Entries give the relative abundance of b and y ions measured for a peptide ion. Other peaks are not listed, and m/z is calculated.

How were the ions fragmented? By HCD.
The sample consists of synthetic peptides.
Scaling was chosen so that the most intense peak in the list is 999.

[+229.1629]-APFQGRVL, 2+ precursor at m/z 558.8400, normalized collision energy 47
132.102 50 y1
231.170 160 y2
301.207 999 b1
387.271 40 y3
398.260 170 b2
443.758 80 b6 2+
444.293 80 y4
545.328 340 b3
572.352 70 y5
673.387 80 b4
719.420 60 y6
730.409 80 b5
816.473 180 y7

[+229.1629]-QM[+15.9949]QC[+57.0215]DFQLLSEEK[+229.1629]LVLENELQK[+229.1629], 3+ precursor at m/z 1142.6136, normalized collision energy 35
120.081 77 F immonium
358.229 615 b1
376.276 845 y1
504.334 461 y2
505.264 77 b2
617.418 461 y3
633.323 77 b3
746.461 230 y4
836.524 461 y10 2+
860.504 615 y5
901.045 307 y11 2+
908.380 307 b5
965.567 154 y12 2+
989.547 615 y6
1009.083 384 y13 2+
1055.449 77 b6
1056.529 307 b13 2+
1065.625 230 y14 2+
1102.631 999 y7
1113.071 307 b14 2+
1122.167 154 y15 2+
1162.605 307 b15 2+
1183.507 154 b7
1186.196 154 y16 2+
1201.699 615 y8
1219.147 77 b16 2+
1259.730 461 y17 2+
1283.668 154 b17 2+
1296.591 77 b8
1314.783 384 y9
1317.244 77 y18 2+
1397.259 77 y19 2+
1409.675 77 b9
1461.753 154 b20 2+

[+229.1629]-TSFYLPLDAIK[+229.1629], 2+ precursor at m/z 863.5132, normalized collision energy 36
331.218 180 b1
376.276 539 y1
418.250 210 b2
443.284 10 y6 2+
489.360 150 y2
560.397 689 y3
565.318 410 b3
675.424 140 y4
728.382 829 b4
788.508 60 y5
841.466 859 b5
885.561 999 y6
938.518 30 b6
998.645 200 y7
1051.603 50 b7
1161.708 130 y8
1166.630 300 b8
1237.667 120 b9
1308.776 60 y9
1350.751 70 b10
1395.808 90 y10

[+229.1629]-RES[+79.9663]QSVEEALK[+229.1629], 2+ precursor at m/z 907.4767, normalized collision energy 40
376.276 999 y1
386.271 549 b1
489.360 370 y2
515.314 240 b2
560.397 330 y3
689.440 210 y4
818.482 190 y5
917.551 80 y6
1004.583 70 y7
1132.641 60 y8

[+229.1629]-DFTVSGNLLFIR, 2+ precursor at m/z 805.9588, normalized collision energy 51
175.119 649 y1
288.203 90 y2
345.197 999 b1
435.271 50 y3
492.266 440 b2
548.355 40 y4
593.313 659 b3
661.440 20 y5
692.382 280 b4
775.482 10 y6
779.414 190 b5
832.504 10 y7
836.435 220 b6
919.536 20 y8
950.478 320 b7
1063.562 20 b8

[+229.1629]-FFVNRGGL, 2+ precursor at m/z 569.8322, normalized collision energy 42
132.102 270 y1
189.123 170 y2
246.145 30 y3
377.239 629 b1
402.246 120 y4
447.263 160 b5 2+
504.285 40 b7 2+
516.289 130 y5
524.307 999 b2
615.357 130 y6
623.375 529 b3
737.418 310 b4
762.426 280 y7

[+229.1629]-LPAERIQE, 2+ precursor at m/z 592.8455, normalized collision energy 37
148.060 20 y1
276.119 50 y2
343.254 799 b1
389.203 20 y3
398.748 240 b5 2+
421.722 30 y7 2+
440.307 20 b2
455.290 30 b6 2+
511.344 140 b3
519.319 130 b7 2+
545.304 120 y4
640.387 100 b4
842.437 999 y7

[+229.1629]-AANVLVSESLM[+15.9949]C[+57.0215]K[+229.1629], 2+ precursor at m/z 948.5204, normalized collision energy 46
301.207 480 b1
372.244 380 b2
376.276 220 y1
486.287 999 b3
536.306 120 y2
585.356 519 b4
698.440 320 b5
797.508 100 b6
884.540 40 b7
1013.583 20 b8
1100.615 10 b9

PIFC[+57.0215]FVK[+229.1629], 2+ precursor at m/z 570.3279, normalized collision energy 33
211.144 899 b2
358.213 280 b3
376.276 759 y1
391.725 130 y4 2+
465.259 100 y5 2+
475.344 749 y2
518.243 140 b4
521.802 10 y6 2+
622.413 889 y3
665.312 50 b5
764.380 20 b6
782.443 699 y4
929.512 999 y5
1042.596 70 y6

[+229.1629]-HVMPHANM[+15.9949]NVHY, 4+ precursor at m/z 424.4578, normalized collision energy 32
182.081 170 y1
184.118 160 b1 2+
233.652 90 b2 2+
277.821 140 b5 3+
299.173 90 b3 2+
301.500 30 b6 3+
319.140 400 y2
339.515 190 b7 3+
347.699 40 b4 2+
367.229 999 b1
388.527 70 b8 3+
416.228 300 b5 2+
418.208 80 y3
426.541 20 b9 3+
451.747 100 b6 2+
466.298 729 b2
501.217 100 y8 2+
508.768 270 b7 2+
532.251 70 y4
549.743 100 y9 2+
582.286 150 b8 2+
597.338 769 b3
639.308 240 b9 2+
679.287 40 y5
688.842 30 b10 2+
694.391 20 b4
793.330 40 y6
831.450 50 b5
864.367 50 y7
902.487 20 b6
1001.426 20 y8

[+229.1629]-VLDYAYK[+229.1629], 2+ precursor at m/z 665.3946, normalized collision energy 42
329.239 749 b1
376.276 480 y1
442.323 210 b2
539.339 370 y2
557.350 999 b3
610.376 220 y3
720.413 240 b4
773.440 270 y4
791.450 180 b5
888.466 90 y5
954.513 40 b6
1001.551 100 y6

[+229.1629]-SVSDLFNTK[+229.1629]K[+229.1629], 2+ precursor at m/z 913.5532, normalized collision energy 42
317.202 649 b1
376.276 370 y1
416.271 230 b2
503.303 110 b3
548.350 10 y5 2+
604.892 40 y6 2+
618.330 999 b4
731.414 230 b5
733.534 140 y2
834.581 90 y3
878.482 110 b6
948.624 120 y4
992.525 90 b7
1093.573 30 b8
1095.693 70 y5
1208.777 80 y6
1323.804 20 y7
1410.836 40 y8

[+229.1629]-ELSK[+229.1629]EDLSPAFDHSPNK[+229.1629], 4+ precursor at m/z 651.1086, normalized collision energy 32
294.189 107 y3 2+
337.705 71 y4 2+
376.276 71 y1
406.235 107 y5 2+
490.319 71 y2
580.832 250 b6 2+
587.371 999 y3
637.374 107 b7 2+
643.344 321 b13 3+
672.354 571 b14 3+
674.403 285 y4
680.890 250 b8 2+
764.935 178 b10 2+
838.469 71 b11 2+
895.982 606 b12 2+
1073.558 107 y7
1144.595 71 y8